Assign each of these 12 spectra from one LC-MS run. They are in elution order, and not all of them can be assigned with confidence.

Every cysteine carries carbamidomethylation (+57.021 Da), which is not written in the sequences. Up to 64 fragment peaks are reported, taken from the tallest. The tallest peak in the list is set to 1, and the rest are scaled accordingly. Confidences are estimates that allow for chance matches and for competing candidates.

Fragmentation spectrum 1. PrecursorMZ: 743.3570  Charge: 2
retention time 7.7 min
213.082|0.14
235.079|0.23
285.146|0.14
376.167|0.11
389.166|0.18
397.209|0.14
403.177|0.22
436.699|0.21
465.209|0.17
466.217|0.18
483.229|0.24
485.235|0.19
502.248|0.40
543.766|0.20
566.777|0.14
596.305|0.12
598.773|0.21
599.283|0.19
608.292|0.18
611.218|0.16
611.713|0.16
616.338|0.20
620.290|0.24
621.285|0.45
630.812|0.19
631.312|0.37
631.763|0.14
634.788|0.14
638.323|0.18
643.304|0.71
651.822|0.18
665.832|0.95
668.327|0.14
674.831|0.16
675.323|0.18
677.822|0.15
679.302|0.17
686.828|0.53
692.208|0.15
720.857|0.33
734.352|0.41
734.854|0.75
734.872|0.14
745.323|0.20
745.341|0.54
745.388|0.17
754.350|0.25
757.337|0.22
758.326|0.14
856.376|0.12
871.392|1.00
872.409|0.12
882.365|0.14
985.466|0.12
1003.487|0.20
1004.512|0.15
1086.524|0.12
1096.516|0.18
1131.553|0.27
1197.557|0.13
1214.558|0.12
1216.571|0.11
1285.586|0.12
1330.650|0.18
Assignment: LSAETINHHQQAH (prob. 0.99)
Modifications: none
Molecular formula: C62H96N22O21
Precursor error: -8.5 ppm
Ion assignments: 389.166 internal-NHH, 483.229 y(4), 502.248 b(5), 598.773 y(10)-18^2, 599.283 y(10)-17^2, 620.290 y(5), 634.788 y(11)-17^2, 643.304 y(11)^2, 665.832 b(12)^2, 677.822 y(12)-18^2, 686.828 y(12)^2, 734.352 parent-18^2, 734.854 parent-17^2, 757.337 y(6), 871.392 y(7), 985.466 b(9)-18, 1003.487 b(9), 1131.553 b(10), 1197.557 y(10)-17, 1214.558 y(10), 1285.586 y(11), 1330.650 b(12)

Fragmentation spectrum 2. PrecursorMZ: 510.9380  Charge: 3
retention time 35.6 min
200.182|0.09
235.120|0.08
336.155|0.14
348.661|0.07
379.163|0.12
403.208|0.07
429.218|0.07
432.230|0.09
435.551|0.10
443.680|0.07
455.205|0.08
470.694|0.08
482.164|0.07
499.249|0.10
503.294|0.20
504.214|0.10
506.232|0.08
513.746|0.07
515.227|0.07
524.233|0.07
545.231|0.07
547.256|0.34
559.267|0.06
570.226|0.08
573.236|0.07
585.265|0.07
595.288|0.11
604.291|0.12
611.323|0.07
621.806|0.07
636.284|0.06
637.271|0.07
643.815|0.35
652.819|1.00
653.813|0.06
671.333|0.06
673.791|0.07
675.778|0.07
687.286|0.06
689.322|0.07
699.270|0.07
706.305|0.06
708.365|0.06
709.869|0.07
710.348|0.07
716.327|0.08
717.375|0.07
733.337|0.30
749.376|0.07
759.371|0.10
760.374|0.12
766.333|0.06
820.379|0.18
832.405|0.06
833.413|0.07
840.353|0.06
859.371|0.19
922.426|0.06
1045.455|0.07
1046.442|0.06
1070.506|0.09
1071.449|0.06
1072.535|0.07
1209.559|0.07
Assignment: LLPHTHDDVGWLK (prob. 0.90)
Modifications: none
Molecular formula: C71H107N19O19
Precursor error: -4.5 ppm
Ion assignments: 503.294 y(4), 595.288 y(10)-18^2, 604.291 y(10)^2, 643.815 y(11)-18^2, 652.819 y(11)^2, 717.375 y(6), 832.405 y(7), 1070.506 y(9)

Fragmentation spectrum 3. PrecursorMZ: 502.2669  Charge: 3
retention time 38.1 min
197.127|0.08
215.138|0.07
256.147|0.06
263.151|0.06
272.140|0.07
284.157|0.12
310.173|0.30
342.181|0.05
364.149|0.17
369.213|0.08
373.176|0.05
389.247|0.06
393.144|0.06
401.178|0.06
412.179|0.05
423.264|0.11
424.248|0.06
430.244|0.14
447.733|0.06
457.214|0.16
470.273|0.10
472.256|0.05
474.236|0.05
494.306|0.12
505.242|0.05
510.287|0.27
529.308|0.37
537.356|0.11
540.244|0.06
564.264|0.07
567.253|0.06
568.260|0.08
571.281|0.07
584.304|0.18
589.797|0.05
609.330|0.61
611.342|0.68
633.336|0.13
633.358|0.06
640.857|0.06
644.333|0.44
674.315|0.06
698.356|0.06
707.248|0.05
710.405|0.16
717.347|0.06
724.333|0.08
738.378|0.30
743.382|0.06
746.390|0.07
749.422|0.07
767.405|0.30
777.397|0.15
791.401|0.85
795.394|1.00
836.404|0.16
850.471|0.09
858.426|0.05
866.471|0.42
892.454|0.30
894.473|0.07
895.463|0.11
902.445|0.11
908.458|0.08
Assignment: (-18.01)-ELIRDEGVTSLYK (prob. 0.70)
Ion assignments: 197.127 a(2), 310.173 y(2), 401.178 internal-RDE, 423.264 y(3), 447.733 b(8)^2, 494.306 b(4), 510.287 y(4), 584.304 y(10)^2, 589.797 b(11)-17^2, 609.330 b(5), 611.342 y(5), 640.857 y(11)^2, 710.405 y(6), 738.378 b(6), 749.422 y(7)-18, 767.405 a(7), 777.397 b(7)-18, 795.394 b(7), 866.471 a(8), 894.473 b(8)

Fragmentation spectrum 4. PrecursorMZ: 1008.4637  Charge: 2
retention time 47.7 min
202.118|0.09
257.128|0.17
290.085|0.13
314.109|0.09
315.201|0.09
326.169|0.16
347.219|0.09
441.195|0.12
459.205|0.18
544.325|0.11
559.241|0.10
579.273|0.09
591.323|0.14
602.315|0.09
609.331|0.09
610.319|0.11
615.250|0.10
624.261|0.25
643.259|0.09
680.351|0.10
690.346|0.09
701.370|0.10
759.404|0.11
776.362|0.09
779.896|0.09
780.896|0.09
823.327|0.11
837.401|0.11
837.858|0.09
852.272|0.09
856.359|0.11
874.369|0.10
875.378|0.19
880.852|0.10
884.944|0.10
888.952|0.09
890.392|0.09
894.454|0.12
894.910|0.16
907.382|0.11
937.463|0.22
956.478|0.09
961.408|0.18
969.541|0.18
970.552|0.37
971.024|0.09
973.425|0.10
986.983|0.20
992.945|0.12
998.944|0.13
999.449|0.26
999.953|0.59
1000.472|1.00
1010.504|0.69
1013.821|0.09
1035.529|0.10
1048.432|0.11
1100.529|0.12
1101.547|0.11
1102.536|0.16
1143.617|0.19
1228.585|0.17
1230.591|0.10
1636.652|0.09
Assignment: Q(+0.98)TIDNSQGAYQEAFDISK (prob. 0.70); alternatively QTIDN(+0.98)SQGAYQEAFDISK (prob. 0.15)
Ion assignments for the leading candidate: 326.169 b(3)-18, 441.195 b(4)-18, 459.205 b(4), 591.323 y(5)-18, 609.331 y(5), 643.259 b(6)-17, 680.351 y(6), 937.463 y(8), 999.449 parent-18^2, 999.953 parent-17^2, 1100.529 y(9), 1228.585 y(11)

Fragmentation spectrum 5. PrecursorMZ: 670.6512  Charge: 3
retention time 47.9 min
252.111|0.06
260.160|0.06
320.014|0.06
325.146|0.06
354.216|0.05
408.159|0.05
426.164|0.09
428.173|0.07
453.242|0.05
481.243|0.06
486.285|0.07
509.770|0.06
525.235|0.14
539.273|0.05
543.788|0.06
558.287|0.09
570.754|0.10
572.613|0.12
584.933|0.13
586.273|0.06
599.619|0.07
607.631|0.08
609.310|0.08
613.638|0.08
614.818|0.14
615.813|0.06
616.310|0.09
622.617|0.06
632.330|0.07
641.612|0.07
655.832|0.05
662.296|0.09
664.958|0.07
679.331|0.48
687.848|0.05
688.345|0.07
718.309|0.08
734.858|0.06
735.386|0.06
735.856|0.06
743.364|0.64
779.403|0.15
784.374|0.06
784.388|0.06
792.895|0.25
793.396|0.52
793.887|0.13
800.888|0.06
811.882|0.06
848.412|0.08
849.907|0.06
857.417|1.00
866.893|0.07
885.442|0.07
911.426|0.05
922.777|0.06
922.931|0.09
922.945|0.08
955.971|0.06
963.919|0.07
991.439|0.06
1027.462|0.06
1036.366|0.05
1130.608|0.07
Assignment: NHLNQVGHTGGLEQVEMF (prob. 0.90)
Modifications: none
Molecular formula: C86H132N26O28S
Precursor error: -5.3 ppm
Ion assignments: 252.111 b(2), 408.159 y(3)-18, 426.164 y(3), 525.235 y(4), 614.818 b(12)^2, 679.331 b(13)^2, 688.345 b(6)-18, 734.858 b(14)-17^2, 743.364 b(14)^2, 784.388 b(15)-17^2, 792.895 b(15)^2, 848.412 b(16)-18^2, 857.417 b(16)^2, 922.945 b(17)^2, 991.439 y(9)-18

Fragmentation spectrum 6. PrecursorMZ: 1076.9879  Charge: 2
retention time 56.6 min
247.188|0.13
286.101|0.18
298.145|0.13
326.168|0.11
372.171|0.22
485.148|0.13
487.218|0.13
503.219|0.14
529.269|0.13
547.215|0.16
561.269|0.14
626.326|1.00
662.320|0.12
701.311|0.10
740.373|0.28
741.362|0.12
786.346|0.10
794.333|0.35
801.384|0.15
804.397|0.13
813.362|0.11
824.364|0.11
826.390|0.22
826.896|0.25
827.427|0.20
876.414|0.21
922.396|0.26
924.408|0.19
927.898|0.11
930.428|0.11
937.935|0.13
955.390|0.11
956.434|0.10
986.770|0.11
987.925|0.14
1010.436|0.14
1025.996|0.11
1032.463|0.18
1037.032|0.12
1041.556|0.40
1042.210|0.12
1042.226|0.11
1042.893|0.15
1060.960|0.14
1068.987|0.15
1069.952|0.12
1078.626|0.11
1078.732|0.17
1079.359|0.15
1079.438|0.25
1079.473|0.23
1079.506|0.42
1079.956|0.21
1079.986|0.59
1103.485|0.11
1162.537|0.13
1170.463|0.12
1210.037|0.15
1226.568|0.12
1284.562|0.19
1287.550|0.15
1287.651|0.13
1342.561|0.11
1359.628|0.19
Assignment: EIEMYQGAAQYENPPHIY (prob. 0.99)
Modifications: none
Molecular formula: C97H137N23O31S
Precursor error: +1.9 ppm
Ion assignments: 372.171 b(3), 503.219 b(4), 529.269 y(4), 626.326 y(5), 740.373 y(6), 794.333 b(6), 922.396 b(8), 1032.463 y(8), 1103.485 b(10)-18, 1284.562 b(11), 1359.628 y(12)

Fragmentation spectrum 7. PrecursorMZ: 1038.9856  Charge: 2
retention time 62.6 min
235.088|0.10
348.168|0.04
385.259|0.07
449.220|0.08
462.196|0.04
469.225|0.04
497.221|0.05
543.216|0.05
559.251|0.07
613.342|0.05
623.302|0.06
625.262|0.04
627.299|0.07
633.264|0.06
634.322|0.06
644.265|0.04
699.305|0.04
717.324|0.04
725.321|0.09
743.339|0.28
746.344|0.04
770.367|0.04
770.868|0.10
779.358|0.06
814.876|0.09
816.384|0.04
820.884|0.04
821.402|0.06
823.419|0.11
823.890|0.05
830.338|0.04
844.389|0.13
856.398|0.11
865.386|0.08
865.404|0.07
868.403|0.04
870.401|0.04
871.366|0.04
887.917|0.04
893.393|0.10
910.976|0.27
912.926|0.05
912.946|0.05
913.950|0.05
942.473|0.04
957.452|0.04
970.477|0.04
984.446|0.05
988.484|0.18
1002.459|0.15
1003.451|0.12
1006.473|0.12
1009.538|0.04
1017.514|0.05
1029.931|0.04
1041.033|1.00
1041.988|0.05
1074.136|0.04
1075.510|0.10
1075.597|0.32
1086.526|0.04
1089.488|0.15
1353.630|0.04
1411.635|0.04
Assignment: GEVPCTVTSASPLEEATLSE (prob. 0.90)
Modifications: only the fixed ones
Molecular formula: C86H141N21O36S
Precursor error: -0.1 ppm
Ion assignments: 235.088 y(2), 449.220 y(4), 469.225 internal-PLEE, 543.216 b(5), 559.251 internal-PCTVT, 644.265 b(6), 725.321 b(7)-18, 743.339 b(7), 844.389 b(8), 970.477 y(9)-18, 984.446 b(10)-18, 988.484 y(9), 1002.459 b(10), 1075.510 y(10), 1089.488 b(11)

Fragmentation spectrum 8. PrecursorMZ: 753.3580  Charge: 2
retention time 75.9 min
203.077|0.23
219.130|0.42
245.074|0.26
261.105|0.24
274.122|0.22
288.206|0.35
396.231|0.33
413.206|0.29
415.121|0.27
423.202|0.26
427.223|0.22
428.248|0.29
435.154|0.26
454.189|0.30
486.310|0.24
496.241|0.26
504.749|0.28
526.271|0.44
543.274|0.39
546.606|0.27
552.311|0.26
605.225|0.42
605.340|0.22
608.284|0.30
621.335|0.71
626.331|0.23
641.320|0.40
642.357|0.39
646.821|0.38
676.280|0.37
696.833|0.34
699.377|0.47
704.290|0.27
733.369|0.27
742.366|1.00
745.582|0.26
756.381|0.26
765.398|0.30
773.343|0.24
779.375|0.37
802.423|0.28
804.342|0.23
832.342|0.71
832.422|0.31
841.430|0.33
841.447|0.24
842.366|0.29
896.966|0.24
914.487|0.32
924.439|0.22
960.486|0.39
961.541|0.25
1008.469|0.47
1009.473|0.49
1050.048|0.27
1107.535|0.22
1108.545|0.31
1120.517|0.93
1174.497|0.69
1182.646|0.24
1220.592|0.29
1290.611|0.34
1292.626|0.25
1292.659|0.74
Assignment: WSTDDVQINDISL (prob. 0.99)
Modifications: none
Molecular formula: C65H100N16O25
Precursor error: -2.1 ppm
Ion assignments: 219.130 y(2), 274.122 b(2), 543.274 y(5)-18, 605.225 b(5), 704.290 b(6), 802.423 y(7), 832.342 b(7), 1174.497 b(10)

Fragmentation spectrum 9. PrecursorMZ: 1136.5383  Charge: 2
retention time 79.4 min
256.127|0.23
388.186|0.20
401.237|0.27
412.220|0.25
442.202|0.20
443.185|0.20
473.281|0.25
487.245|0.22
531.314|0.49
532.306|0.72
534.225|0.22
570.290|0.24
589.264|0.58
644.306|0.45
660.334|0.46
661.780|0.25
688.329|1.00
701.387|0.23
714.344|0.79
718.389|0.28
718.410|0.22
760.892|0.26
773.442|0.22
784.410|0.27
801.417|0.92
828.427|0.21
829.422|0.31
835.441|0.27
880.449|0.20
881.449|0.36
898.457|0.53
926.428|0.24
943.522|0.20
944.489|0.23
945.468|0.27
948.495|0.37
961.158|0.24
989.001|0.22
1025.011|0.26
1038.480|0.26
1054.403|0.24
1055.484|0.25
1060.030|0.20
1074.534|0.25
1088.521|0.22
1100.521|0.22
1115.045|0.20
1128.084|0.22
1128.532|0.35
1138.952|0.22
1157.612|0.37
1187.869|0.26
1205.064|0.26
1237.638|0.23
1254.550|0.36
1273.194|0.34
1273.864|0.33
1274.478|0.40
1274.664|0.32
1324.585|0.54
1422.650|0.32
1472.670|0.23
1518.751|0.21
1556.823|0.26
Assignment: PTGDAFVLFACEEYAQNALR (prob. 0.80)
Ion assignments: 256.127 b(3), 473.281 y(4), 589.264 b(6), 660.334 a(7), 688.329 b(7), 801.417 b(8), 835.441 y(7), 948.495 b(9), 1324.585 y(11)

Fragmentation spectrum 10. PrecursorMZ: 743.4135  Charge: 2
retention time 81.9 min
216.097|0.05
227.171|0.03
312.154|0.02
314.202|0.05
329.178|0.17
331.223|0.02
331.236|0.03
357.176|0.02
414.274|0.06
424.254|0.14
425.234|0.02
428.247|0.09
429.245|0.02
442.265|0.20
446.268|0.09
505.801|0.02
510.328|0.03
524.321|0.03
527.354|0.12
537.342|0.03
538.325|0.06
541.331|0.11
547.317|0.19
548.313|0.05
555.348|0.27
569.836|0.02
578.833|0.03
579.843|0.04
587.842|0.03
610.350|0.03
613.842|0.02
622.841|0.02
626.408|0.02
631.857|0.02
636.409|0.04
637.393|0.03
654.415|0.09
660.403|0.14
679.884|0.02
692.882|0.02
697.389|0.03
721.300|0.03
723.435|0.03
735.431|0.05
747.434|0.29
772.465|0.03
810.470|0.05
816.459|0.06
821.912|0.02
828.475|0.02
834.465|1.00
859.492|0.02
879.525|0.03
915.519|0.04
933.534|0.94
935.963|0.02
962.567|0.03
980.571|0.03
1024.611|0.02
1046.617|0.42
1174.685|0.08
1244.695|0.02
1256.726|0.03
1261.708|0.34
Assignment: LLSNPLLQTYLPN (prob. 0.35); alternatively VTLQIPASSLDANR selected as M+1 (prob. 0.05)
Ion assignments for the leading candidate: 227.171 b(2), 314.202 b(3), 428.247 b(4), 879.525 b(8), 962.567 b(9)-18, 980.571 b(9), 1256.726 b(11)

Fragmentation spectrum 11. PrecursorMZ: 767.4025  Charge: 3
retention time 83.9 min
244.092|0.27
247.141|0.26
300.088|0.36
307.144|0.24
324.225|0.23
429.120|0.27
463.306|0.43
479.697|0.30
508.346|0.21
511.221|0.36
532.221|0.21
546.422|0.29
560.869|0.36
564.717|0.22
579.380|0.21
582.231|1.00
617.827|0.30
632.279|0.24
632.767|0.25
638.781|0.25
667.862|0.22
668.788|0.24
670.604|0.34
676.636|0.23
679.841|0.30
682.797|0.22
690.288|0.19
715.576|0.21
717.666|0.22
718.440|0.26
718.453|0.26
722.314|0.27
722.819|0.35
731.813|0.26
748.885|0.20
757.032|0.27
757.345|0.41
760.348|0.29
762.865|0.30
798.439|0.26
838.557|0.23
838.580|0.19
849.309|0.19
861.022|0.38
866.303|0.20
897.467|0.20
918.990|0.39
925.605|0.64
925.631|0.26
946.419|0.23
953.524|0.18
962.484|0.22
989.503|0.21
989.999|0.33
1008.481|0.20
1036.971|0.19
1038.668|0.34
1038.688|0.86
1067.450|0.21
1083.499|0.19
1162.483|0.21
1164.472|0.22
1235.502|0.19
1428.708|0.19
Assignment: DPSGHDQ(+0.98)EPQAVLSPLIAIALK (prob. 0.35); alternatively DPSGHDQEPQ(+0.98)AVLSPLIAIALK (prob. 0.15)
Ion assignments for the leading candidate: 324.225 internal-PLI, 463.306 y(9)^2, 508.346 internal-PLIAI, 560.869 y(11)-17^2, 582.231 b(11)^2, 722.819 b(14)-18^2, 838.580 y(8), 925.605 y(9), 1038.688 y(10)

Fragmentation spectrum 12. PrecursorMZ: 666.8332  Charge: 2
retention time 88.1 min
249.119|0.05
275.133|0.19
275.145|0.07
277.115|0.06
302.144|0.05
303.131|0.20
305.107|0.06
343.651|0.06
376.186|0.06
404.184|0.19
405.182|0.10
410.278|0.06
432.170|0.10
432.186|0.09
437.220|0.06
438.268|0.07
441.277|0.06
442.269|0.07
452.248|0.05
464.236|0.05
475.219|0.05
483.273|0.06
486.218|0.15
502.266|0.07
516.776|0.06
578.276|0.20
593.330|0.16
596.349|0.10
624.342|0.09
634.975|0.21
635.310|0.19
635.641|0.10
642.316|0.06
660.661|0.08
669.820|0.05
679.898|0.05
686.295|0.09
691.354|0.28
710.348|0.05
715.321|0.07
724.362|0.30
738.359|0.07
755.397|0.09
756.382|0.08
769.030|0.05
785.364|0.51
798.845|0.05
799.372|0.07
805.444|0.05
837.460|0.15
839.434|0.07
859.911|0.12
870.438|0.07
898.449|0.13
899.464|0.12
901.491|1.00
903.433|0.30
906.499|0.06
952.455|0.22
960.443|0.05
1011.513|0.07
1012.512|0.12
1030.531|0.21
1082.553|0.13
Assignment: (+26.02)-EFEPLLNWMK (prob. 0.85)
Modifications: an acetaldehyde adduct on the N-terminus
Precursor error: -4.9 ppm
Ion assignments: 275.133 a(2), 303.131 b(2), 404.184 a(3), 432.170 b(3), 438.268 internal-PLLN, 464.236 y(3), 578.276 y(4), 624.342 internal-PLLNW, 642.316 b(5), 691.354 y(5), 755.397 b(6), 901.491 y(7), 1012.512 y(8)-18, 1030.531 y(8)

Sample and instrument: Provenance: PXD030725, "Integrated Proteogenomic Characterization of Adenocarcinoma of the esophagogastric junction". Sample organism: Homo sapiens. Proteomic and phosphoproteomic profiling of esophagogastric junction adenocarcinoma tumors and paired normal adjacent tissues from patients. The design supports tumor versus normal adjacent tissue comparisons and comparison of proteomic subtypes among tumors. Conditions of this sample: material: esophagogastric junction tissue. Cleaved with trypsin. Spectrometer: autoflex.